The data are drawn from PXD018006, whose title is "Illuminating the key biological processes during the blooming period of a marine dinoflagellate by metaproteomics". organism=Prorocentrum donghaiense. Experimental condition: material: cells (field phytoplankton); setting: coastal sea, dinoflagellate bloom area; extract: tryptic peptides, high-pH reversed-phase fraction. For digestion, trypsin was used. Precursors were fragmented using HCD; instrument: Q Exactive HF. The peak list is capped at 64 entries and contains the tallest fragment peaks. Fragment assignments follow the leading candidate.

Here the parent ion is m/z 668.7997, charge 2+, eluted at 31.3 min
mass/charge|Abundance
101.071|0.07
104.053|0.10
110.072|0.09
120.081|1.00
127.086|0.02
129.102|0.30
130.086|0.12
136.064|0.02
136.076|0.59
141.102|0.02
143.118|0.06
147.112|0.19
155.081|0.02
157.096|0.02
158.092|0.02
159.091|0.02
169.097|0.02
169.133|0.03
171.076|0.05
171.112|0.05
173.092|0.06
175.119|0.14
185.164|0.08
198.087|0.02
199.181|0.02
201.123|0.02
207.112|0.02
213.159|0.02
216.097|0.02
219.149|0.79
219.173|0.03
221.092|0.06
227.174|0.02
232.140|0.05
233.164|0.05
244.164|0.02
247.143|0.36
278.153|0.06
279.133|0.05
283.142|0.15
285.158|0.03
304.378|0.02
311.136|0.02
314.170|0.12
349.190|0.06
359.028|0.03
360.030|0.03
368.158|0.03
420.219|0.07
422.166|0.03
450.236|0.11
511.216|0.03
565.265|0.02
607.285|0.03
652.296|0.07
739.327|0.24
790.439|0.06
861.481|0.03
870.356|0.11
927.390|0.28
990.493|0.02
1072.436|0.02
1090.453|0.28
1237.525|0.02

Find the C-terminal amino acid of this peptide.
K = lysine.

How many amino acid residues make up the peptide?
It contains 12 residues.

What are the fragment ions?
  104.053 immonium M
  120.081 immonium F
  129.102 y1-H2O
  130.086 y1-NH3
  136.076 immonium Y
  147.112 y1
  155.081 internal TA-H2O
  173.092 internal TA
  219.149 a2
  221.092 internal YG
  247.143 b2
  278.153 y2
  283.142 internal FY-CO
  311.136 internal FY
  349.190 y3
  368.158 internal FYG
  450.236 y4
  565.265 y5
  652.296 y6
  739.327 y7
  927.390 y9
  1072.436 y10-H2O
  1090.453 y10
  1237.525 y11

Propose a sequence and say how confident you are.
1. VFYGMSSDTAMK [confident]

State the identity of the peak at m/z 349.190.
mz=349.190; ion=y3; description=the last 3 residues (AMK), charge 1+

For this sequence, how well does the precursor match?
The m/z should be 668.7992 in theory, so the error is +0.7 ppm.

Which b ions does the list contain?
b2.